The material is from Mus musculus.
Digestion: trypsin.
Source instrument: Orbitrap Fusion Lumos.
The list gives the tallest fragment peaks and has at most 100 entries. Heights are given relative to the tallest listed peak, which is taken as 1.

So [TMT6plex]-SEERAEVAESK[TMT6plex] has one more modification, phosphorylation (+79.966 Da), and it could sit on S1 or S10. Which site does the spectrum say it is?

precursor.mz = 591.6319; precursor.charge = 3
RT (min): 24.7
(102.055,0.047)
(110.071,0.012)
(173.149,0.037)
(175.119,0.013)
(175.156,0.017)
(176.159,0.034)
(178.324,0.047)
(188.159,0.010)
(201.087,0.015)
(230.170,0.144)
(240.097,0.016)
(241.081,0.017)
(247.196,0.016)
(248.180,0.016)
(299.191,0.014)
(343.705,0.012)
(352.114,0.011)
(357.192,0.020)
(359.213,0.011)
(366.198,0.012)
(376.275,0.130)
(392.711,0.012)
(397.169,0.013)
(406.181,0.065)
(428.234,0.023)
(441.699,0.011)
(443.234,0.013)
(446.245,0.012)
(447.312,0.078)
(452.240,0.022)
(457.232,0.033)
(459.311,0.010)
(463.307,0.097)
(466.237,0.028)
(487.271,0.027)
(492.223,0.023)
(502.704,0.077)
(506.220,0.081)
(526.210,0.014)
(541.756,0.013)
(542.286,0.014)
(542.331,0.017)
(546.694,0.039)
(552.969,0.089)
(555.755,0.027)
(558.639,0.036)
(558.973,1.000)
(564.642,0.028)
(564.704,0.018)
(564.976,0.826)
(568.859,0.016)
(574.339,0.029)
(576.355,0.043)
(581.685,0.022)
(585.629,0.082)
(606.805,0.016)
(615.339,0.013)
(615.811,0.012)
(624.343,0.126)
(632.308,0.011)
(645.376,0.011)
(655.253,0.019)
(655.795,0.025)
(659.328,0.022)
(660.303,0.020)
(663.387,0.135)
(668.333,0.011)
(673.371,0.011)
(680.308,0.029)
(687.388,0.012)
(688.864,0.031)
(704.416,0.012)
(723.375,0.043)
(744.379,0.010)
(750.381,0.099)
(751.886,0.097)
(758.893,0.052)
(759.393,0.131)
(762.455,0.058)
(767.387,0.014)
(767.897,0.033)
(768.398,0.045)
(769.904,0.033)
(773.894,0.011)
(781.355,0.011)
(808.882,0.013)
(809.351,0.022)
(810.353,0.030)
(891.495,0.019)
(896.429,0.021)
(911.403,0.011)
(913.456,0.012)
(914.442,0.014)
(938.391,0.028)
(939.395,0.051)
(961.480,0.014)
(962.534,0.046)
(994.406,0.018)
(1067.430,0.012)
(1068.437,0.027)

[TMT6plex]-S[Phospho]EERAEVAESK[TMT6plex], with S1 as the site. Supporting ion data: y2 at 463.307, y9^2+ at 624.343 and y4 at 663.387. Fit: S1, not S10.

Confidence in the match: confident
Identified fragments:
102.055  imm(E)
201.087  internal AE
230.170  intact tag
357.192  b4-H3PO4^2+
376.275  y1
392.711  b5-H3PO4^2+
397.169  b1
406.181  b4^2+
428.234  b2-H3PO4
441.699  b5^2+
457.232  b6-H3PO4^2+
463.307  y2
506.220  b6^2+
526.210  b2
542.286  b8-H3PO4^2+
555.755  b7^2+
558.973  parent-H3PO4^3+
574.339  y3-H2O
585.629  parent-H2O^3+
606.805  b9-H3PO4^2+
615.339  y9-H2O^2+
624.343  y9^2+
645.376  y4-H2O
655.253  b3
655.795  b9^2+
663.387  y4
688.864  y10^2+
762.455  y5
891.495  y6
913.456  b6-H3PO4
962.534  y7
994.406  b6-NH3